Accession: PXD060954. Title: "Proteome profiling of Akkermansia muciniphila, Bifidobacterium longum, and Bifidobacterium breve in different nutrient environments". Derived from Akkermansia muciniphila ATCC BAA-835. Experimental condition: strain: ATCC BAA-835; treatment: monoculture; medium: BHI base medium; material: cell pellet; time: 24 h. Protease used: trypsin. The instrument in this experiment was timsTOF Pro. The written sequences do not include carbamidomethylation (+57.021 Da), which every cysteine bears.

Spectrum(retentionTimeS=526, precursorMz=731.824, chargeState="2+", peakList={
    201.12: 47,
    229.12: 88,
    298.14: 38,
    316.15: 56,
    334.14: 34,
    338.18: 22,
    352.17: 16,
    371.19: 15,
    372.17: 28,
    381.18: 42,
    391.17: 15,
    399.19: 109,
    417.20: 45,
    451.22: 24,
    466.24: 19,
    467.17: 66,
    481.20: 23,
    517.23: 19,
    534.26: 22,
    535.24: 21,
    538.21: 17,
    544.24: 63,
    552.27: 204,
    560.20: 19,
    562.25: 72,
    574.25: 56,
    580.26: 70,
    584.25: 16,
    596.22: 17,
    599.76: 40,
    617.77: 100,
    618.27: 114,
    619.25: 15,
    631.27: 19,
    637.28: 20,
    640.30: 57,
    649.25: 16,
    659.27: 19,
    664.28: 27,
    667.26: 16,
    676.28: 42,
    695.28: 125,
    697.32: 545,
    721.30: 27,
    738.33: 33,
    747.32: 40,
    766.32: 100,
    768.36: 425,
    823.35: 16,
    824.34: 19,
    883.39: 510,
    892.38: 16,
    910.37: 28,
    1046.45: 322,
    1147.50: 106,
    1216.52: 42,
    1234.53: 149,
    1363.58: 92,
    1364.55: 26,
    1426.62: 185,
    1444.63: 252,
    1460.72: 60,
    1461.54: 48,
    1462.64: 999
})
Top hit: VESTYDAGSSQYR
Chance of being right: 0.99
Mods: none
Formula: C61H91N17O25
Calculated monoisotopic mass: 1461.6372 Da
Explained intensity: 78%
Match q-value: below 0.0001
From protein: AsmA-like C-terminal domain-containing protein (Amuc_1323, B2UKM4)
Protein positions: 186-198
Precursor neutral mass: 1461.633 Da
Order not shown by the fragments: Y12-R13
Assigned peaks:
a2 201.12
b2 229.12
b3-H2O 298.14
b3 316.15
y2 338.18
b4-H2O 399.19
b4 417.20
y3 466.24
STYD internal 467.17
a5 552.27
b5-H2O 562.25
y10^2+ 574.25
b5 580.26
y11^2+ 617.77
y11^2+ iso1 618.27
y5 640.30
b6 695.28
y6 697.32
a7 738.33
b7 766.32
y7 768.36
b8 823.35
y8 883.39
b9 910.37
y9 1046.45
y10 1147.50
y11-H2O 1216.52
y11 1234.53
y12 1363.58
prec 1462.64